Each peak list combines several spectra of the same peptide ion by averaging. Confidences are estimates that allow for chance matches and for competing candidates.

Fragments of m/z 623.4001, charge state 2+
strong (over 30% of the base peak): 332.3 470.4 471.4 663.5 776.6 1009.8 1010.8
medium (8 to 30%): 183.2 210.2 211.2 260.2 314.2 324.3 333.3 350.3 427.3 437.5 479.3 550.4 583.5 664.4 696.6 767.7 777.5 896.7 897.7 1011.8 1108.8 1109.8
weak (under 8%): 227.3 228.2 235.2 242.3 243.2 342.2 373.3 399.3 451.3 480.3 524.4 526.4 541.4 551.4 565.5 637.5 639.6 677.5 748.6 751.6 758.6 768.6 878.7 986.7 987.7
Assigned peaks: 260.2 (y2 +LK) | 373.3 (y3 +L) | 470.4 (y4 +P) | 583.5 (y5 +L) | 696.6 (y6 +L) | 767.7 (y7 +A) | 896.7 (y8 +E) | 1009.8 (y9 +I) | 1108.8 (y10 +V) | 350.3 (b3 +HVI) | 479.3 (b4 +E) | 550.4 (b5 +A) | 663.5 (b6 +L) | 776.6 (b7 +L) | 437.5 (b8 2+ +P) | 986.7 (b9 +L) | 242.3 (y2-H2O) | 243.2 (y2-NH3) | 565.5 (y5-H2O) | 878.7 (y8-H2O) | 758.6 (b7-H2O) | 451.3 (a4) | 748.6 (a7) | 332.3 (b3-H2O or b6 2+) | 471.4 (y4 isotope) | 551.4 (b5 isotope) | 664.4 (b6 isotope) | 768.6 (y7 isotope) | 777.5 (b7 isotope) | 897.7 (y8 isotope) | 987.7 (b9 isotope) | 1010.8 (y9 isotope) | 1109.8 (y10 isotope)
Top hit: HVIEALLPLLK
Probability correct: 99%
Mods: none; Share of listed intensity explained: 78%; Bond coverage: 9 of 10; Order taken from the database: L10-K11

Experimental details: Organism: Zea mays. Fragmentation method: HCD. Expect fragment mass errors of up to 0.5 m/z.